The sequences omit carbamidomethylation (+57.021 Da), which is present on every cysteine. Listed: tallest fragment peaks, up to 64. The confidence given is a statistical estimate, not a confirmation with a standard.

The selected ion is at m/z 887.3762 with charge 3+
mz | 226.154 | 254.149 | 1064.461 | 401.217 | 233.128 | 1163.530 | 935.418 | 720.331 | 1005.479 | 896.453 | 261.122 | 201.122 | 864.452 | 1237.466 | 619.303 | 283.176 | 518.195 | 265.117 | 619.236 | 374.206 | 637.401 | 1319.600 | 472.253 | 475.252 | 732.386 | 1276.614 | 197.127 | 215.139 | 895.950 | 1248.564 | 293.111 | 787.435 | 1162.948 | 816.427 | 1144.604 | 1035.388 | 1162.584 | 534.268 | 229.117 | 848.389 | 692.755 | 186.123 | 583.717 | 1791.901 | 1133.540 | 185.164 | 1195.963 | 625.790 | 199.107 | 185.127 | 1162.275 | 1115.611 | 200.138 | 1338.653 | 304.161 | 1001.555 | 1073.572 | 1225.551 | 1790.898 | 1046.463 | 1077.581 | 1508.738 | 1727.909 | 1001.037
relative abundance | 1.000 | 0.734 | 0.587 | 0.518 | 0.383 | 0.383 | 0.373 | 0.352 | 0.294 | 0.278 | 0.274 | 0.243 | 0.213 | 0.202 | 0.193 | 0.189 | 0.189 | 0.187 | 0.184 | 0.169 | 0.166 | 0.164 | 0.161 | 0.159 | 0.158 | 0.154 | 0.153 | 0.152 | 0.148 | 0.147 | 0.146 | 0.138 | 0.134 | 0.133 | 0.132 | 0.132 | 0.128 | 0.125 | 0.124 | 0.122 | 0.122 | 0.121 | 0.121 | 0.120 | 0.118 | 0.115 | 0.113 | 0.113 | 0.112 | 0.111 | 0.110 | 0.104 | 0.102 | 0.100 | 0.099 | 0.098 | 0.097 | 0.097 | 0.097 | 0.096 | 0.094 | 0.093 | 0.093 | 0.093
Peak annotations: [(1064.461, "y9"), (1163.530, "y10"), (935.418, "y8"), (720.331, "y6"), (1237.466, "b10"), (518.195, "b8²⁺"), (619.236, "b10²⁺"), (1276.614, "y11"), (215.139, "a2"), (1035.388, "b8"), (534.268, "y4"), (848.389, "y7"), (692.755, "b11²⁺"), (583.717, "b9²⁺")]
Leading candidate: ELHDM[Oxidation]FMDMAM[Oxidation]LVESQGEMIDR, 0.50 or ELHDMFM[Oxidation]DMAM[Oxidation]LVESQGEMIDR, 0.40

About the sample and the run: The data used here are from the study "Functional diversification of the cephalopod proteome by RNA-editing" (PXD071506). Species in the dataset: Homo sapiens and Doryteuthis pealeii. Digestion of the proteins employed trypsin. Which instrument and fragmentation? Orbitrap Exploris 480 and HCD.